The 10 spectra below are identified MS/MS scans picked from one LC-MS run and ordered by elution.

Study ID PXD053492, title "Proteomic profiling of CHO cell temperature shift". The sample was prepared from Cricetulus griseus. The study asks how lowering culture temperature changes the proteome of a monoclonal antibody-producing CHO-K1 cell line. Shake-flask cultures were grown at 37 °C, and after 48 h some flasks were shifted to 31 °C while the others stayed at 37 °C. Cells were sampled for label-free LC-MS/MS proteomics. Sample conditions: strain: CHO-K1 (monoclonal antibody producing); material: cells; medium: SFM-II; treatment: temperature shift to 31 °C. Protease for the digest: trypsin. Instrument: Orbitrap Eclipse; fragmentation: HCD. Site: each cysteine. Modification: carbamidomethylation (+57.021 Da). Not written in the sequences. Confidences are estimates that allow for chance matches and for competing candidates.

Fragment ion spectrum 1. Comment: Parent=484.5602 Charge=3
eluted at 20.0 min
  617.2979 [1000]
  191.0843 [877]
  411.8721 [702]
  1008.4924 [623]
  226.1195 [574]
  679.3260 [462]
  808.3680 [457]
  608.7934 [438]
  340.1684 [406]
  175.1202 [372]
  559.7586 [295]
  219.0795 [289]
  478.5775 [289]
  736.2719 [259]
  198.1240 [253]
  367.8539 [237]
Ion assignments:
679.3260	y7+
340.1684	y7++
808.3680	y8+ +E
1008.4924	y10+ +SL
617.2979	y12++ +PQ
411.8721	y12+++
219.0795	b2+ +SM
608.7934	y12-NH3++
191.0843	a2+
198.1240	internal PQ-CO
226.1195	internal PQ
Candidate: SMPQSLEGGGSHHK (confidence 90%)
Calculated mass: 1450.6623 Da; Explained intensity: 81%

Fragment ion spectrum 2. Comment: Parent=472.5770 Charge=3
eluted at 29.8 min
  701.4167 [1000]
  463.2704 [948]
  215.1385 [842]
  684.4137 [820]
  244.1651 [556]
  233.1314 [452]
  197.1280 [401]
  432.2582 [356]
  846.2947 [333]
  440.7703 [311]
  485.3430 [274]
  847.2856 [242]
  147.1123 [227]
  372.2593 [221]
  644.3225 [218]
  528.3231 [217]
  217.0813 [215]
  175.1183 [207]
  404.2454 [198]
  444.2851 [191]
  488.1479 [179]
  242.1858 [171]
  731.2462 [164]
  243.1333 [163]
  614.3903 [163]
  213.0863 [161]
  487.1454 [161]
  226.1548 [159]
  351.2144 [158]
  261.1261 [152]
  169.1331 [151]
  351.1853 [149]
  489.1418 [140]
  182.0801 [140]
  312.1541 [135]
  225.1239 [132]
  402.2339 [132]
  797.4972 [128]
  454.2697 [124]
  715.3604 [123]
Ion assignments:
147.1123	y1+ +K
444.2851	y4+ +PLS
351.1853	y6++ +PC
226.1548	b2+ +KP
644.3225	b6+
715.3604	b7+ +A
Candidate: KPTSTEAPCPLSK (confidence 90%)
Calculated mass: 1414.7126 Da; Explained intensity: 10%
Another precursor seems to contribute: ELSELKPK (2+), giving b2+ 243.1333, y2+ 244.1651, y3+ 372.2593, y4+ 485.3430, y5+ 614.3903, y6+ 701.4167

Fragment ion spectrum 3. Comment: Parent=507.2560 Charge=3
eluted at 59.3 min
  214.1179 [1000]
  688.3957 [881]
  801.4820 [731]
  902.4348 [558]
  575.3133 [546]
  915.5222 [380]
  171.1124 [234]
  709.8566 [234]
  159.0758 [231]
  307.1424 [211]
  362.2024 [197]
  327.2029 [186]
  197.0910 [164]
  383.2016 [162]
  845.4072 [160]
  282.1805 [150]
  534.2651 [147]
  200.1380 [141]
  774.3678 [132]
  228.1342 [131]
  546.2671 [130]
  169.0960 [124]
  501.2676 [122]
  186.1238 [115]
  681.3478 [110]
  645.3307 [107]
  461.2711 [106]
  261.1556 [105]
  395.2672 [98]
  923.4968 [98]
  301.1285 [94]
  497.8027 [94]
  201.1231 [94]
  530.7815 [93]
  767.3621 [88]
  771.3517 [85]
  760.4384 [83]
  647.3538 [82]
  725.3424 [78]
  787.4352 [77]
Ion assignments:
307.1424	y2+ +CK
534.2651	y4+ +NI
647.3538	y5+ +I
760.4384	y6+ +L
923.4968	y7+ +Y
530.7815	y8++ +H
681.3478	y11++ +ATE
709.8566	y12++ +G
159.0758	b2+ +TG
Candidate: TGATEHYLINICK (confidence 99%)
Calculated mass: 1518.7501 Da; Explained intensity: 15%

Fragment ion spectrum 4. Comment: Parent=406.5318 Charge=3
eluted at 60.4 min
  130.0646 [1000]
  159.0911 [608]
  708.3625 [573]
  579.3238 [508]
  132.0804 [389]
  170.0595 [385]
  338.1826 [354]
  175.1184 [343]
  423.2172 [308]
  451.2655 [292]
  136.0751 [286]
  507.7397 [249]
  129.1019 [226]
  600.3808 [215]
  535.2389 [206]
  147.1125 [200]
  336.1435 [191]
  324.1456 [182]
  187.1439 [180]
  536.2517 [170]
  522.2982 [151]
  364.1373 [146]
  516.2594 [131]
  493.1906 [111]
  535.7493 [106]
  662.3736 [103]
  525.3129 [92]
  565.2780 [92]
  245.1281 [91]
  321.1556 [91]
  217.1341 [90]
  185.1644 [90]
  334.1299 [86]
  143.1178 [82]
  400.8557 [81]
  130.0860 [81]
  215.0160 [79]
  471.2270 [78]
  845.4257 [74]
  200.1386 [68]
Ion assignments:
175.1184	y1+ +R
338.1826	y2+ +Y
451.2655	y3+ +L
522.2982	y4+ +A
579.3238	y5+ +G
708.3625	y6+ +E
845.4257	y7+ +H
423.2172	y7++
516.2594	y8++ +W
321.1556	y2-NH3+
507.7397	y8-NH3++
400.8557	p-NH3+++
324.1456	internal WH
136.0751	immonium Y
159.0911	immonium W
Candidate: WWHEGALYR (confidence 99%)
Calculated mass: 1216.5778 Da; Explained intensity: 48%

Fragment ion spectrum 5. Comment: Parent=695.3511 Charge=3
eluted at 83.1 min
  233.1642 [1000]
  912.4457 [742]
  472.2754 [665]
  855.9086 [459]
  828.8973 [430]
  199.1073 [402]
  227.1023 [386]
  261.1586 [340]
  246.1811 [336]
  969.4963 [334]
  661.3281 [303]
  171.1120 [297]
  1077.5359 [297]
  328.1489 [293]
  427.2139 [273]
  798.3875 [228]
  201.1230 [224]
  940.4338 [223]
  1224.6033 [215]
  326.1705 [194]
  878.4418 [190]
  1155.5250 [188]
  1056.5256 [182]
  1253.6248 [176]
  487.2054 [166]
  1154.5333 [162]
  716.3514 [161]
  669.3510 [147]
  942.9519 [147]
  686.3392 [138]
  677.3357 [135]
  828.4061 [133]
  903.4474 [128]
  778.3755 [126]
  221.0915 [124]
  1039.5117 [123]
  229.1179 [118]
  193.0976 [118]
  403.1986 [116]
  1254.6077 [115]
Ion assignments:
1077.5359	y9+
1224.6033	y10+ +F
669.3510	y11++ +L
798.3875	y13++ +EE
855.9086	y14++ +D
912.4457	y15++ +I
261.1586	b2+ +FI
903.4474	y15-H2O++
233.1642	a2+
Candidate: FIIDEELFGQTHQHELK (confidence 90%)
Calculated mass: 2083.0375 Da; Explained intensity: 34%

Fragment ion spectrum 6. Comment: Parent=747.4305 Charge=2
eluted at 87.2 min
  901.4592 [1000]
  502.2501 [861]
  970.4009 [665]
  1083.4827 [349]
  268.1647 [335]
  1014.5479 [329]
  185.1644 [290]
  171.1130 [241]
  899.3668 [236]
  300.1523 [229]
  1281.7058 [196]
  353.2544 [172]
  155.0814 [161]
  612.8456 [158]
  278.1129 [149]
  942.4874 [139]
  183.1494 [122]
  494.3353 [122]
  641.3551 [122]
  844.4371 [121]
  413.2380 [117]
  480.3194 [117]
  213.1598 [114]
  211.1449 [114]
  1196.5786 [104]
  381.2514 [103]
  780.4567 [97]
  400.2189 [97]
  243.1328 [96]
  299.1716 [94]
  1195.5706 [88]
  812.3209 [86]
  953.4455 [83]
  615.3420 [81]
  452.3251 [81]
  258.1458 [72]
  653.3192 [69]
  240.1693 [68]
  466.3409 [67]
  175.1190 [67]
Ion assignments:
502.2501	y4+
615.3420	y5+ +I
844.4371	y7+ +TQ
901.4592	y8+ +G
1014.5479	y9+ +I
612.8456	y11++ +PL
1281.7058	y12+ +G
641.3551	y12++
213.1598	b2+ +VL
480.3194	b5+ +GPL
258.1458	y2-H2O+
185.1644	a2+
452.3251	a5+
155.0814	internal GP
183.1494	internal PL-CO
211.1449	internal PL
268.1647	internal LGP
381.2514	internal LGPL
400.2189	internal IGTQ
Candidate: VLGPLIGTQIPEEK (confidence 99%)
Calculated mass: 1492.8501 Da; Explained intensity: 57%
Another precursor seems to contribute: GLELIASENFCSR (2+), giving b2+ 171.1130, y1+ 175.1190, b4+ 413.2380, y7+ 899.3668, y8+ 970.4009, y9+ 1083.4827, y10+ 1196.5786

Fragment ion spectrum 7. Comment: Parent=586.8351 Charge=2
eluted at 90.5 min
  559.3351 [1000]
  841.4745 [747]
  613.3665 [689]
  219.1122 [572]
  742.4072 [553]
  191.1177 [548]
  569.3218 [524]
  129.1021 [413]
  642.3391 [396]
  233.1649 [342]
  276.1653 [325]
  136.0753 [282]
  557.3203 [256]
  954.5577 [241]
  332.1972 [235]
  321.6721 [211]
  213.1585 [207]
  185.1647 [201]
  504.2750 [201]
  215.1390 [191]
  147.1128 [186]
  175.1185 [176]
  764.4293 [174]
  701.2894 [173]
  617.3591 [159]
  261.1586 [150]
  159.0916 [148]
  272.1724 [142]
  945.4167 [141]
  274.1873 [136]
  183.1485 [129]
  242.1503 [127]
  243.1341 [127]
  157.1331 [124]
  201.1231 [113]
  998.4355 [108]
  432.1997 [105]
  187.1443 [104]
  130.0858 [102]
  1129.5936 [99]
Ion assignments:
175.1185	y1+ +R
274.1873	y2+ +V
613.3665	y5+ +PLE
742.4072	y6+ +E
841.4745	y7+ +V
954.5577	y8+ +I
219.1122	b2+ +AF
332.1972	b3+ +I
191.1177	a2+
Candidate: AFIVEPLEVR (confidence 99%)
Calculated mass: 1171.6601 Da; Explained intensity: 36%

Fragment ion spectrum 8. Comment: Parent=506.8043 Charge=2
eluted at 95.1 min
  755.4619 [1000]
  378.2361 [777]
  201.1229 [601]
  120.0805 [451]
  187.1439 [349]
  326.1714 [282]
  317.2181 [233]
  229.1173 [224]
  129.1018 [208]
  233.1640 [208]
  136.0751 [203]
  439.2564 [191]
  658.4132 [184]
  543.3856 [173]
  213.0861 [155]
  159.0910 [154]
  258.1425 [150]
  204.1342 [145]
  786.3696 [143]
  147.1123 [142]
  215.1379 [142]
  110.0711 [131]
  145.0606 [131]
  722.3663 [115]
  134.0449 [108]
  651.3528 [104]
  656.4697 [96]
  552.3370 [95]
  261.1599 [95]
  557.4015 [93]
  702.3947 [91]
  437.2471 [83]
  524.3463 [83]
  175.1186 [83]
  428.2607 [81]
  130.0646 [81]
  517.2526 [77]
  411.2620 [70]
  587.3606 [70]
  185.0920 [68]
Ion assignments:
147.1123	y1+ +K
204.1342	y2+ +G
317.2181	y3+ +L
543.3856	y5+ +LI
658.4132	y6+ +D
755.4619	y7+ +P
378.2361	y7++
145.0606	b2+ +SG
258.1425	b3+ +L
129.1018	y1-H2O+
326.1714	internal LPD
439.2564	internal LPDL
552.3370	internal PDLIL
Candidate: SGLPDLILGK (confidence 99%)
Calculated mass: 1011.5964 Da; Explained intensity: 47%

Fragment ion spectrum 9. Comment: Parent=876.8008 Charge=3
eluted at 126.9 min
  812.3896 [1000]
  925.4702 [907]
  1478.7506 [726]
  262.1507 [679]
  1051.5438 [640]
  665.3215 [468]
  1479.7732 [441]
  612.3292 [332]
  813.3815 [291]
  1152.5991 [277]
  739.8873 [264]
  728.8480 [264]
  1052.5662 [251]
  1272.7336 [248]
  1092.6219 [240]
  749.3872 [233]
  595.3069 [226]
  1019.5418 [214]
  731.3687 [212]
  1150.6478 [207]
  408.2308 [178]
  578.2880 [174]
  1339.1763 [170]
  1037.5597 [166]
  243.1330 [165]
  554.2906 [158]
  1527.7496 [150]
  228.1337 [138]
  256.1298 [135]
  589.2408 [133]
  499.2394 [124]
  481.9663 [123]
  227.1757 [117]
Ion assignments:
578.2880	y5+
665.3215	y6+ +S
812.3896	y7+ +F
925.4702	y8+ +L
1152.5991	y10+ +NL
1478.7506	y14+
739.8873	y14++
243.1330	b2+ +LE
612.3292	b6+
1037.5597	b11+
1150.6478	b12+ +L
731.3687	y14-NH3++
595.3069	b6-NH3+
1019.5418	b11-H2O+
227.1757	internal LL
228.1337	internal NL
256.1298	internal PAS
554.2906	internal PASANL
Candidate: LEAANLPAGISLPASANLLFSTNSTR (confidence 90%)
Calculated mass: 2627.3919 Da; Explained intensity: 59%

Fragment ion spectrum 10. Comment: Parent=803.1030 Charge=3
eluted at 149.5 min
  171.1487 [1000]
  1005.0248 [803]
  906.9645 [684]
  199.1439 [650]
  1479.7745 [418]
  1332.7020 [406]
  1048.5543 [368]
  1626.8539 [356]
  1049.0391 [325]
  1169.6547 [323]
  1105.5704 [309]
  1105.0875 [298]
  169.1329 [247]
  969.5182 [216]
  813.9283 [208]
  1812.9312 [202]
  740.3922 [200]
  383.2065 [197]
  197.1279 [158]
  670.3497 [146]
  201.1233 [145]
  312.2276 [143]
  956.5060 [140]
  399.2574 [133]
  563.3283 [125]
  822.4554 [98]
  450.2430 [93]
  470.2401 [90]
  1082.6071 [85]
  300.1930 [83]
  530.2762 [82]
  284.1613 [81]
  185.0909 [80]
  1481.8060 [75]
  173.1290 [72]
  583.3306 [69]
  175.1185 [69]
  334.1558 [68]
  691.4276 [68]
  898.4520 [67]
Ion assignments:
175.1185	y1+ +R
450.2430	y3+ +FQ
563.3283	y4+ +L
691.4276	y5+ +K
822.4554	y6+ +M
969.5182	y7+ +F
1082.6071	y8+ +L
1169.6547	y9+ +S
1332.7020	y10+ +Y
1479.7745	y11+ +F
740.3922	y11++
1626.8539	y12+ +F
813.9283	y12++
1812.9312	y13+ +W
906.9645	y13++
956.5060	y14++ +V
1005.0248	y15++ +P
1048.5543	y16++ +S
1105.0875	y17++ +L
199.1439	b2+ +VV
312.2276	b3+ +L
399.2574	b4+ +S
898.4520	y13-NH3++
171.1487	a2+
169.1329	internal PV-CO
173.1290	internal LS-CO
185.0909	internal SP
197.1279	internal PV
201.1233	internal LS
284.1613	internal SPV
300.1930	internal VLS
334.1558	internal WF
383.2065	internal PVW
470.2401	internal SPVW
530.2762	internal PVWF
Candidate: VVLSPVWFFYSLFMKLFQR (confidence 99%)
Calculated mass: 2406.2963 Da; Explained intensity: 90%